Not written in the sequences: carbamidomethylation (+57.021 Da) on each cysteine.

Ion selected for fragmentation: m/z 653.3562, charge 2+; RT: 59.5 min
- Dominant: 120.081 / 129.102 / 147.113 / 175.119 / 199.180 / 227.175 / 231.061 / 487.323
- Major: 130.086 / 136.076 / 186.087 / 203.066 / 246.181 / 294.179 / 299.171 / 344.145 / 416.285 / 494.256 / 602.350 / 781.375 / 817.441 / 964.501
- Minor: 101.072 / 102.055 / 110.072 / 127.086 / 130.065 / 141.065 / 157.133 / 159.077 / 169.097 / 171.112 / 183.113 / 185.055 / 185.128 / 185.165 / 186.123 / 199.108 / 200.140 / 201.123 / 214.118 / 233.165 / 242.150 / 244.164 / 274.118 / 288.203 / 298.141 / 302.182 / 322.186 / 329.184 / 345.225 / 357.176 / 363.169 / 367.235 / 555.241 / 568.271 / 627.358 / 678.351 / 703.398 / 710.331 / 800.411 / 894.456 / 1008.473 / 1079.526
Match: ILANIATDAEFK, 0.99
Modified residues: none
Chemical formula: C59H96N14O19
Calculated monoisotopic mass: 1304.6976 Da
Share of listed intensity explained: 40%
Bond coverage: 7 of 11
Observed mass: 1304.698 Da
Interpreted peaks: y1 at 147.113, y2 at 294.179, y4 at 494.256, y6 at 710.331, y7 at 781.375, y8 at 894.456, y10 at 1079.526, b2 at 227.175, y1-H2O at 129.102, y1-NH3 at 130.086, a2 at 199.180, internal-LAN at 299.171, immonium E at 102.055, immonium F at 120.081

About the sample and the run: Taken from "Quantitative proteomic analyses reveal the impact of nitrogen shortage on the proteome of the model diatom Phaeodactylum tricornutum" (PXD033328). The specimen is from Phaeodactylum tricornutum. Sample conditions: strain: Pt1 CCMP2561; material: cells; time: 7 days. The digesting enzyme was trypsin. Instrument = Q Exactive HF; fragmentation = HCD.